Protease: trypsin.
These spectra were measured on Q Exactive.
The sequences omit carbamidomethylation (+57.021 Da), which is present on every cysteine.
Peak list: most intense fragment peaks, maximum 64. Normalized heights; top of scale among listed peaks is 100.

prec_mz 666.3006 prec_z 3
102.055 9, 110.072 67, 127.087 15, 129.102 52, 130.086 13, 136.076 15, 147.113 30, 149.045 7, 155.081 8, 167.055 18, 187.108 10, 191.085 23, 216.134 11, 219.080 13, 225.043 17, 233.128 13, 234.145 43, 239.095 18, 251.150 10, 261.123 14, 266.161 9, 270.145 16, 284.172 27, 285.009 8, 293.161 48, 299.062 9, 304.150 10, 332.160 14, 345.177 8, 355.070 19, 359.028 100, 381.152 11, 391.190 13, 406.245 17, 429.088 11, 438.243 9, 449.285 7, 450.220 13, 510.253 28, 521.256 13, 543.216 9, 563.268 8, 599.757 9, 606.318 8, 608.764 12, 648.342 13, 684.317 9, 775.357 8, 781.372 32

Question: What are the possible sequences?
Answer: M[Oxidation]ATQHRDCSLPYASESK
Est. probability: 0.99

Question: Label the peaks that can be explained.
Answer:
imm. E: 102.055
imm. H: 110.072
y1-H2O: 129.102
y1-NH3: 130.086
imm. Y: 136.076
y1: 147.113
b2-CH4SO: 155.081
a2: 191.085
y2-H2O: 216.134
b2: 219.080
y2: 234.145
internal PYA: 332.160
y3-H2O: 345.177
y7^2: 391.190
y4: 450.220
y5: 521.256
b9-H2O^2: 543.216
b10-H2O^2: 599.757
b10^2: 608.764
y6: 684.317
y13^2: 775.357
y7: 781.372

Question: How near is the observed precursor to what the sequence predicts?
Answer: The calculated value is m/z 666.2999, and the resulting error is +1.1 ppm.

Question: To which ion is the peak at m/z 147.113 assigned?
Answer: The peak at m/z 147.113 is assigned to y1, which represents the last residue (K), charge 1+.